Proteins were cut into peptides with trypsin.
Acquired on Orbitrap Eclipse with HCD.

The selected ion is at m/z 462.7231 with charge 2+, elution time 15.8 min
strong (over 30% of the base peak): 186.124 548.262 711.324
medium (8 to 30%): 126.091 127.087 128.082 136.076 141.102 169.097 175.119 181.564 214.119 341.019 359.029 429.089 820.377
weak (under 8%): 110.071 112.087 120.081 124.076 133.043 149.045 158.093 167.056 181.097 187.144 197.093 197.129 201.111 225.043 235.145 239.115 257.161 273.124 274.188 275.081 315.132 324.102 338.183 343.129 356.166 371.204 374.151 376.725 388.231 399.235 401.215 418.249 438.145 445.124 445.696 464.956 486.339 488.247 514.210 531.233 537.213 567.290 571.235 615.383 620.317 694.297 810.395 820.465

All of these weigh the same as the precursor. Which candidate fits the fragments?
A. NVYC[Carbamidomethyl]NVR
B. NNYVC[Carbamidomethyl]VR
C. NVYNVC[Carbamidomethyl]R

Which one? A, NVYC[Carbamidomethyl]NVR.

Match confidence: confident, 99%
Peaks accounted for: 175.119 is y1; 274.188 is y2; 388.231 is y3; 548.262 is y4; 711.324 is y5; 356.166 is y5^2; 810.395 is y6; 214.119 is b2; 537.213 is b4; 158.093 is y1-17; 257.161 is y2-17; 371.204 is y3-17; 531.233 is y4-17; 694.297 is y5-17; 197.093 is b2-17; 186.124 is a2; 275.081 is internal C[Carbamidomethyl]N; 324.102 is internal YC[Carbamidomethyl]; 374.151 is internal C[Carbamidomethyl]NV; 438.145 is internal YC[Carbamidomethyl]N; 112.087 is immonium R-17; 133.043 is immonium C(cam); 136.076 is immonium Y